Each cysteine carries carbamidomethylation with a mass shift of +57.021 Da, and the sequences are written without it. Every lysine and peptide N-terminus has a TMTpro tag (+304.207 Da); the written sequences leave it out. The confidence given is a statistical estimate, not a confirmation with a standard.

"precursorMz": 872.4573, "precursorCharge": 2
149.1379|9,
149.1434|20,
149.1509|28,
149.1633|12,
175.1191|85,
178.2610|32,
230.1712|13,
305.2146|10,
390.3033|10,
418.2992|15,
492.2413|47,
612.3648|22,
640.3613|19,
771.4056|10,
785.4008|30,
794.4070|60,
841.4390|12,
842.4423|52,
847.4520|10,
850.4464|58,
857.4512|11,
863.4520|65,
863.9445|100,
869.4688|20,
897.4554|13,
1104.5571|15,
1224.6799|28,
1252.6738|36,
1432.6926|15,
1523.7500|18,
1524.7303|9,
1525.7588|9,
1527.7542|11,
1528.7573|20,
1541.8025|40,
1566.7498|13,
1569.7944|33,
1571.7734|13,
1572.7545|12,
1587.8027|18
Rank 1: LAEQELIETSER and a sodium ion in place of a proton (+21.982 Da), position not fixed by the fragments
Reliability: low
Observed mass: 1742.900 Da
Peak labels: 175.12 (y1); 305.21 (intact tag); 390.30 (a1); 418.30 (b1); 492.24 (y4); 612.36 (a3); 640.36 (b3); 847.45 (y7); 863.45 (p-18^2+); 863.94 (p-17^2+); 869.47 (a5); 897.46 (b5); 1104.56 (y9); 1224.68 (a8); 1252.67 (b8); 1541.80 (a11); 1569.79 (b11)

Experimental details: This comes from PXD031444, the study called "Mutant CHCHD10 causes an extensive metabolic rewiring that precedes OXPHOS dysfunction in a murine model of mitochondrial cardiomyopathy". This sample is of Mus musculus origin. The sample: material: heart. Digestion of the proteins employed trypsin. The peptide ions were fragmented by HCD; the mass spectrometer was Orbitrap Fusion Lumos.